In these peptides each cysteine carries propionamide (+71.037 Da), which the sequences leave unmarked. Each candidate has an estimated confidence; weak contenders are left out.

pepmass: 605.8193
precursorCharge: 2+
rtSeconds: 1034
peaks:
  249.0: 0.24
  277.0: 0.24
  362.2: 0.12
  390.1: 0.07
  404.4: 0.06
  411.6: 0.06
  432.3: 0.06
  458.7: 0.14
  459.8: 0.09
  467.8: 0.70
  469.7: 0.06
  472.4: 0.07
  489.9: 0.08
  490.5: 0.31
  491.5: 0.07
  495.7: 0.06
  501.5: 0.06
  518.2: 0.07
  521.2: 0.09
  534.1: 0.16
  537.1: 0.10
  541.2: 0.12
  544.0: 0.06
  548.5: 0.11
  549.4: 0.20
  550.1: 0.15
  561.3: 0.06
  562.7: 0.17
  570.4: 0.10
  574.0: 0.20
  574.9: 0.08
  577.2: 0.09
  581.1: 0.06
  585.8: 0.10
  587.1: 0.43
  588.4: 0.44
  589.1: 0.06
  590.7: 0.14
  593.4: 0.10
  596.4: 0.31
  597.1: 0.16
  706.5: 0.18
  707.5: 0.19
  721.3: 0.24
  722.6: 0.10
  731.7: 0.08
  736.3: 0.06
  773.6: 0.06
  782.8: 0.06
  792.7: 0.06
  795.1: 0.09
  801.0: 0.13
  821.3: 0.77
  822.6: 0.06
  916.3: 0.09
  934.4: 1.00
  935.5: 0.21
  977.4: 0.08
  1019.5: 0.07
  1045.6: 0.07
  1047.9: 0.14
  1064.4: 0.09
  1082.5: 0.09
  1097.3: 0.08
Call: LYLDTDKGASK
How sure: firm
PTMs: none | Formula: C53H87N13O19 | Mass error: -0.1 ppm | Backbone bonds with an ion: 7 of 10 | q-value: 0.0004 | Protein match: Cobalamin synthesis protein P47K (CPZ25_018440, A0A4P9CC71) | Species: Eubacterium maltosivorans | Observed mass: 1209.624 Da | Stretches of unproven order: T5-D6, K7-A9
Annotation: {"y9": 934.4, "y8": 821.3, "y9(2+)": 467.8, "b5-18 or y6-17": 588.4, "y5": 490.5, "p-18(2+)": 596.4, "b6": 721.3, "a2": 249.0, "b2": 277.0, "y9 13C": 935.5, "y10(2+)": 549.4, "y7": 706.5, "y4 or a3": 362.2, "b10": 1064.4, "b9": 977.4, "y10": 1097.3, "b3": 390.1, "y5-18": 472.4, "y5 13C": 491.5}

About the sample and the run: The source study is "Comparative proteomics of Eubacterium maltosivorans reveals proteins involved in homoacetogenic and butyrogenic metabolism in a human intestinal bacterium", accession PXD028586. Organism of origin: Eubacterium maltosivorans. Experimental condition: material: cells; time: late exponential phase. Proteolysis: trypsin. Instrument used: LTQ Orbitrap. Fragmentation used: CID. Expect fragment mass errors of up to 0.5 m/z.